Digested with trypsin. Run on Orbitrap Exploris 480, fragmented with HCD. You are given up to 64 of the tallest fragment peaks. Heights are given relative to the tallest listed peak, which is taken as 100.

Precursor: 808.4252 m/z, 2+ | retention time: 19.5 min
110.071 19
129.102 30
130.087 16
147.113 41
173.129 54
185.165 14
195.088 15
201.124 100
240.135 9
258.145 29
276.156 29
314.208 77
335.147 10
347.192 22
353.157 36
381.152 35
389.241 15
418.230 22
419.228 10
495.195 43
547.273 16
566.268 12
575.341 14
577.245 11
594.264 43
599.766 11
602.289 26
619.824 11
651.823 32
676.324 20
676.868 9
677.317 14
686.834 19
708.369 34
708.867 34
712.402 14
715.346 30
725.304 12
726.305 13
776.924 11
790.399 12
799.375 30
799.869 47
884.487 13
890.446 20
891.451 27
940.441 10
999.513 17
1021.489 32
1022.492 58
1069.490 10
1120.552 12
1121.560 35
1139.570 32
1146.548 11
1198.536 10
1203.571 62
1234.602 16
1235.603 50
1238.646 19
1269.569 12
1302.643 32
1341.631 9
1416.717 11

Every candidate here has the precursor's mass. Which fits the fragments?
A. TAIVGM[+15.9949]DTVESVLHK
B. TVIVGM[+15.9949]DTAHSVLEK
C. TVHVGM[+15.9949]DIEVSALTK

B fits best. b and y ions matched to peaks: 2 for A, 15 for B and 3 for C.

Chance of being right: 99%
Fragment matches: b2+ at 201.124 | b3+ at 314.208 | y11+ at 1203.571 | a2+ at 173.129 | y1+ at 147.113 | y13++ M+1 at 708.867 | y13++ at 708.369 | y11-CH4SO+ at 1139.570 | y12++ at 651.823 | y12+ at 1302.643 | y1-H2O+ at 129.102 | y2+ at 276.156 | y2-H2O+ at 258.145 | y11++ at 602.289 | imm H at 110.071 | y12-CH4SO+ at 1238.646 | y9+ at 999.513 | y1-NH3+ at 130.087 | y3+ at 389.241 | y5+ at 575.341 | y6+ at 712.402 | y8+ at 884.487 | y12-CH4SO++ at 619.824 | y10+ at 1146.548
Further peaks fit a co-eluting peptide: ADGHNVMTIEEAAEK (2+), giving y3+ at 347.192 | b4+ at 381.152 | y4+ at 418.230 | b5+ at 495.195 | y5+ at 547.273 | b6+ at 594.264 | b7+ at 725.304 | y8+ at 890.446 | y9+ at 1021.489 | y10+ at 1120.552 | y11+ at 1234.602